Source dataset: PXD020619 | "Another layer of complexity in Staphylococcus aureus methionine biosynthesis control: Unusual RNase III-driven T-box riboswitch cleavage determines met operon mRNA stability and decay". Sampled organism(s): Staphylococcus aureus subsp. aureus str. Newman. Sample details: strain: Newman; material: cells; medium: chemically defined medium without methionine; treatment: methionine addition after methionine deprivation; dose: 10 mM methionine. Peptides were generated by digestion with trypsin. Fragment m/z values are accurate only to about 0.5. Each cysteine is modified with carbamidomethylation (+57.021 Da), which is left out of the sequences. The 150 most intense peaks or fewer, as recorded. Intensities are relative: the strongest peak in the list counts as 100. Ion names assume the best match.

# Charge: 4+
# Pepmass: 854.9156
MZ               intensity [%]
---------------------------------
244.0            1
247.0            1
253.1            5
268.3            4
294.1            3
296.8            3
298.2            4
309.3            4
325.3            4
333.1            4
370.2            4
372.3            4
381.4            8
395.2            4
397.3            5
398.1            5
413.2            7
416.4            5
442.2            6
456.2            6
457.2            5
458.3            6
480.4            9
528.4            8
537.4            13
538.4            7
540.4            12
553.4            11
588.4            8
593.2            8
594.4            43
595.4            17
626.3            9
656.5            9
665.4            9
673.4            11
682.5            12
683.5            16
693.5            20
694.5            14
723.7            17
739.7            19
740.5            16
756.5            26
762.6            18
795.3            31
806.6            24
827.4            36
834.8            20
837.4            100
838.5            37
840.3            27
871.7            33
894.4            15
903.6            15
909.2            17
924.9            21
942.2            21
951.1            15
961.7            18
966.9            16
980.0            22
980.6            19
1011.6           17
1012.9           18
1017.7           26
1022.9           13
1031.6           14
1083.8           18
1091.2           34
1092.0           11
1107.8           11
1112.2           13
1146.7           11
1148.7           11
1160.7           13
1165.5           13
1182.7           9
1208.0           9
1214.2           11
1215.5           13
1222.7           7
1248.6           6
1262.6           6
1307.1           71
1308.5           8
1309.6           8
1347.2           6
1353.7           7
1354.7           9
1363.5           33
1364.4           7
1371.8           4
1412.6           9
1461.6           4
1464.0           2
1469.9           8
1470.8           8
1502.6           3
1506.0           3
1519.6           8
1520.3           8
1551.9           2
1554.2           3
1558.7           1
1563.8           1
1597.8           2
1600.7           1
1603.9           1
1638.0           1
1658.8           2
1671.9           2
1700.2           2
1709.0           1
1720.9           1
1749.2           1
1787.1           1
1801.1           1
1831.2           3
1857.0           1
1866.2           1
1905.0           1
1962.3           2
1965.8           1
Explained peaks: y3 +VPR(+10) (381.4), y4 +V (480.4), y5 +G (537.4), y6 +G (594.4), y7 +V (693.5), y8 +I (806.6), y16 (1671.9), y19 2+ +ETG (980.0), b10 (1146.7), b17 2+ (909.2), b26 2+ (1412.6), b25-H2O 2+ (1353.7), y6 isotope (595.4)
Peptide call: GQYGDVHIEFTPNETGAGFEFENAIVGGVVPR(+10) (probable)
Modifications: a heavy SILAC label on R32 | Explained intensity: 14% | Cleavages seen: 10 of 31 | Protein match: Elongation factor G (fusA, A6QEJ9) | Protein positions: 504-535